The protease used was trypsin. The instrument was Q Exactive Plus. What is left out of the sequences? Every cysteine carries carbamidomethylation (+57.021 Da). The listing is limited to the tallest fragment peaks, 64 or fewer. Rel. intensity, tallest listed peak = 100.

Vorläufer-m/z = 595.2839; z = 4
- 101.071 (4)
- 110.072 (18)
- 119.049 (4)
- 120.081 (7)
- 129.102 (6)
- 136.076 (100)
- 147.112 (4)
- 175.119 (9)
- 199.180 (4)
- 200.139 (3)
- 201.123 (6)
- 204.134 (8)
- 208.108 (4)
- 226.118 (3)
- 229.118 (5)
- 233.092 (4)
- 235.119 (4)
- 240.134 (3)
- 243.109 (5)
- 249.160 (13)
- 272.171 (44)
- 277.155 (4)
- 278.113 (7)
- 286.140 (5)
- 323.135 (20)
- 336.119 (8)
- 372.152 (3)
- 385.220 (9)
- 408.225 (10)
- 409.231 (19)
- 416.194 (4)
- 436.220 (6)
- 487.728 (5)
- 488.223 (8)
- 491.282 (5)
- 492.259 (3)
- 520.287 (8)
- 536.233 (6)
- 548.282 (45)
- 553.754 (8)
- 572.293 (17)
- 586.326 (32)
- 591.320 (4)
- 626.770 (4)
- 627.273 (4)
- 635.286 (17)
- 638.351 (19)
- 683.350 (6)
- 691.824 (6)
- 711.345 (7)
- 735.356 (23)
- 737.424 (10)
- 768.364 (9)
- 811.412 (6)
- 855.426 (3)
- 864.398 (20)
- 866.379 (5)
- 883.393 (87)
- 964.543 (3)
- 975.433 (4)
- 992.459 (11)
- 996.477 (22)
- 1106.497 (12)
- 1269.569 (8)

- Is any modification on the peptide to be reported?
  No, none.

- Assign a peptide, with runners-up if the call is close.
  REVYYGDIIYNQEYYHPR
Conf.: 99%

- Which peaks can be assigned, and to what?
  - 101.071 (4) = imm Q
- 110.072 (18) = imm H
- 119.049 (4) = ?
- 120.081 (7) = ?
- 129.102 (6) = ?
- 136.076 (100) = imm Y
- 147.112 (4) = ?
- 175.119 (9) = y(1)+
- 199.180 (4) = ?
- 200.139 (3) = ?
- 201.123 (6) = int(EV-CO)
- 204.134 (8) = ?
- 208.108 (4) = ?
- 226.118 (3) = ?
- 229.118 (5) = int(EV)
- 233.092 (4) = ?
- 235.119 (4) = int(HP)
- 240.134 (3) = ?
- 243.109 (5) = int(NQ)
- 249.160 (13) = int(IY-CO)
- 272.171 (44) = y(2)+
- 277.155 (4) = int(IY)
- 278.113 (7) = int(YN)
- 286.140 (5) = int(GDI)
- 323.135 (20) = ?
- 336.119 (8) = int(YGD)
- 372.152 (3) = int(NQE)
- 385.220 (9) = b(3)+
- 408.225 (10) = ?
- 409.231 (19) = y(3)+
- 416.194 (4) = ?
- 436.220 (6) = ?
- 487.728 (5) = y(7)-H2O++
- 488.223 (8) = y(7)-NH3++
- 491.282 (5) = ?
- 492.259 (3) = ?
- 520.287 (8) = a(4)+
- 536.233 (6) = ?
- 548.282 (45) = b(4)+
- 553.754 (8) = y(8)++
- 572.293 (17) = y(4)+
- 586.326 (32) = ?
- 591.320 (4) = ?
- 626.770 (4) = y(9)-NH3++
- 627.273 (4) = y(9)-NH3++ M+1
- 635.286 (17) = y(9)++
- 638.351 (19) = ?
- 683.350 (6) = a(5)+
- 691.824 (6) = y(10)++
- 711.345 (7) = b(5)+
- 735.356 (23) = y(5)+
- 737.424 (10) = ?
- 768.364 (9) = b(6)+
- 811.412 (6) = ?
- 855.426 (3) = ?
- 864.398 (20) = y(6)+
- 866.379 (5) = ?
- 883.393 (87) = b(7)+
- 964.543 (3) = ?
- 975.433 (4) = y(7)-NH3+
- 992.459 (11) = y(7)+
- 996.477 (22) = b(8)+
- 1106.497 (12) = y(8)+
- 1269.569 (8) = y(9)+

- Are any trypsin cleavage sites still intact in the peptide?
  No cut occurred after R1, so the count is 1.

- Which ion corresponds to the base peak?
  That's imm Y at m/z 136.076, in other words the immonium ion of tyrosine.

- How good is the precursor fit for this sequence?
  m/z calculated: 595.2855. Resulting error: -2.6 ppm.

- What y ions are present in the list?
  y1, y2, y3, y4, y5, y6, y7, y8, y9 and y10.